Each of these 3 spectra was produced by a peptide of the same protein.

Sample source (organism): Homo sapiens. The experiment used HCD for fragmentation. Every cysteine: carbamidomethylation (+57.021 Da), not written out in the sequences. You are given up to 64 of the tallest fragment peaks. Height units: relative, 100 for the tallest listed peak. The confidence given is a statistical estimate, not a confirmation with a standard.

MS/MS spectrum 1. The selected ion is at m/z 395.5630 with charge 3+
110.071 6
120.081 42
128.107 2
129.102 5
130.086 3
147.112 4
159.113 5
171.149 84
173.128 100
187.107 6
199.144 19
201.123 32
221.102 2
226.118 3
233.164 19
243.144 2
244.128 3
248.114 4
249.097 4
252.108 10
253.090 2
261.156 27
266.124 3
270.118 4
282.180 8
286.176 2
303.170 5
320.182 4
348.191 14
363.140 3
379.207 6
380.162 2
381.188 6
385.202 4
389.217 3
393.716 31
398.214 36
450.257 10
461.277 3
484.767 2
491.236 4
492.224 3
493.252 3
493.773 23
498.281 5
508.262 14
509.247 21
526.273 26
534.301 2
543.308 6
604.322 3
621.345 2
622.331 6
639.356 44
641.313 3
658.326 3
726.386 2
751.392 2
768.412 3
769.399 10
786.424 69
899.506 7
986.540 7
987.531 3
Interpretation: VVSLFLQHNK
Estimated confidence: confident
Annotated peaks:
110.071 6 imm H
120.081 42 imm F
128.107 2 ?
129.102 5 y1-H2O+
130.086 3 y1-NH3+
147.112 4 y1+
159.113 5 internal VS-CO
171.149 84 a2+
173.128 100 internal SL-CO
187.107 6 internal VS
199.144 19 b2+
201.123 32 internal SL
221.102 2 ?
226.118 3 ?
233.164 19 ?
243.144 2 y2-H2O+
244.128 3 y2-NH3+
248.114 4 ?
249.097 4 ?
252.108 10 internal HN
253.090 2 ?
261.156 27 y2+
266.124 3 internal QH
270.118 4 ?
282.180 8 ?
286.176 2 b3+
303.170 5 ?
320.182 4 y5++
348.191 14 internal SLF
363.140 3 ?
379.207 6 internal LQH
380.162 2 ?
381.188 6 y3-NH3+
385.202 4 y6-NH3++
389.217 3 internal FLQ
393.716 31 y6++
398.214 36 y3+
450.257 10 y7++
461.277 3 internal SLFL
484.767 2 y8-H2O++
491.236 4 ?
492.224 3 ?
493.252 3 internal LQHN
493.773 23 y8++
498.281 5 ?
508.262 14 y4-H2O+
509.247 21 y4-NH3+
526.273 26 y4+
534.301 2 y9-H2O++
543.308 6 y9++
604.322 3 ?
621.345 2 ?
622.331 6 y5-NH3+
639.356 44 y5+
641.313 3 ?
658.326 3 ?
726.386 2 ?
751.392 2 ?
768.412 3 ?
769.399 10 y6-NH3+
786.424 69 y6+
899.506 7 y7+
986.540 7 y8+
987.531 3 ?

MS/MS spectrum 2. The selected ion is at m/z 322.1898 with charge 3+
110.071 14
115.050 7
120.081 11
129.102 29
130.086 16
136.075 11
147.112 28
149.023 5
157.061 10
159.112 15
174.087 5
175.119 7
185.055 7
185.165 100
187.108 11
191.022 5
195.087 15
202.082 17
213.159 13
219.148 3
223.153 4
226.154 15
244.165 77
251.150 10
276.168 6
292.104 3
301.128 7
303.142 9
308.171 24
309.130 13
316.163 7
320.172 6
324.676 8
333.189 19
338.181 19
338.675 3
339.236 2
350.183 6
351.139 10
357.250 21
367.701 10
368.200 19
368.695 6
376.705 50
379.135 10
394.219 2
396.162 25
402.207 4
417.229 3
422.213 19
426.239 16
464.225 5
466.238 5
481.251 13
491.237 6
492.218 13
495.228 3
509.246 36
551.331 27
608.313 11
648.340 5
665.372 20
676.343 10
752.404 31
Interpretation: LVSNGHLPK
Estimated confidence: confident
Annotated peaks:
110.071 14 imm H
115.050 7 ?
120.081 11 ?
129.102 29 y1-H2O+
130.086 16 y1-NH3+
136.075 11 ?
147.112 28 y1+
149.023 5 ?
157.061 10 ?
159.112 15 internal VS-CO
174.087 5 internal SN-CO
175.119 7 ?
185.055 7 ?
185.165 100 a2+
187.108 11 internal VS
191.022 5 ?
195.087 15 internal GH
202.082 17 internal SN
213.159 13 b2+
219.148 3 ?
223.153 4 internal HL-CO
226.154 15 y2-H2O+
244.165 77 y2+
251.150 10 internal HL
276.168 6 y5++
292.104 3 ?
301.128 7 ?
303.142 9 ?
308.171 24 internal GHL
309.130 13 internal NGH
316.163 7 ?
320.172 6 ?
324.676 8 y6-NH3++
333.189 19 y6++
338.181 19 ?
338.675 3 ?
339.236 2 y3-H2O+
350.183 6 ?
351.139 10 ?
357.250 21 y3+
367.701 10 y7-H2O++
368.200 19 ?
368.695 6 ?
376.705 50 y7++
379.135 10 ?
394.219 2 ?
396.162 25 internal SNGH
402.207 4 ?
417.229 3 ?
422.213 19 internal NGHL
426.239 16 y8++
464.225 5 ?
466.238 5 ?
481.251 13 ?
491.237 6 ?
492.218 13 ?
495.228 3 ?
509.246 36 ?
551.331 27 y5+
608.313 11 b6+
648.340 5 y6-NH3+
665.372 20 y6+
676.343 10 ?
752.404 31 y7+

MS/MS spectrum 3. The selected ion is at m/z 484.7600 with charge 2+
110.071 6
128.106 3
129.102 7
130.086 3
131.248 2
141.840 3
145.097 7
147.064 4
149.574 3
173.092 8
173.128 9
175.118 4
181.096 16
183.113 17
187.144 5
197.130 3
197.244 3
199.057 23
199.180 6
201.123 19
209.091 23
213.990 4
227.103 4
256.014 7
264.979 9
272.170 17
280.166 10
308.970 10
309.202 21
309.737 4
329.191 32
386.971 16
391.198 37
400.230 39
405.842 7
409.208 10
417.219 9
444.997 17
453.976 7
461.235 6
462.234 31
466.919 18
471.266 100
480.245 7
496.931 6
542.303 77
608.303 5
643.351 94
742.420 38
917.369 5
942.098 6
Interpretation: EPVTAAAGPR
Estimated confidence: confident
Annotated peaks:
110.071 6 ?
128.106 3 ?
129.102 7 ?
130.086 3 ?
131.248 2 ?
141.840 3 ?
145.097 7 internal TA-CO
147.064 4 ?
149.574 3 ?
173.092 8 internal TA
173.128 9 internal VT-CO
175.118 4 y1+
181.096 16 ?
183.113 17 internal VT-H2O
187.144 5 ?
197.130 3 internal PV
197.244 3 ?
199.057 23 ?
199.180 6 ?
201.123 19 internal VT
209.091 23 b2-H2O+
213.990 4 ?
227.103 4 b2+
256.014 7 ?
264.979 9 ?
272.170 17 y2+
280.166 10 ?
308.970 10 ?
309.202 21 ?
309.737 4 ?
329.191 32 y3+
386.971 16 ?
391.198 37 ?
400.230 39 y4+
405.842 7 ?
409.208 10 b4-H2O+
417.219 9 ?
444.997 17 ?
453.976 7 ?
461.235 6 ?
462.234 31 ?
466.919 18 ?
471.266 100 y5+
480.245 7 b5-H2O+
496.931 6 ?
542.303 77 y6+
608.303 5 ?
643.351 94 y7+
742.420 38 y8+
917.369 5 ?
942.098 6 ?

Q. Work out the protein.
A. Leucine-rich repeats and immunoglobulin-like domains protein 1 (LRIG1, Q96JA1).

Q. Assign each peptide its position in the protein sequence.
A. EPVTAAAGPR (29-38), VVSLFLQHNK (117-126), LVSNGHLPK (1056-1064).

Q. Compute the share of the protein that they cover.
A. The peptides include 29 of the 1093 residues of the protein (3%).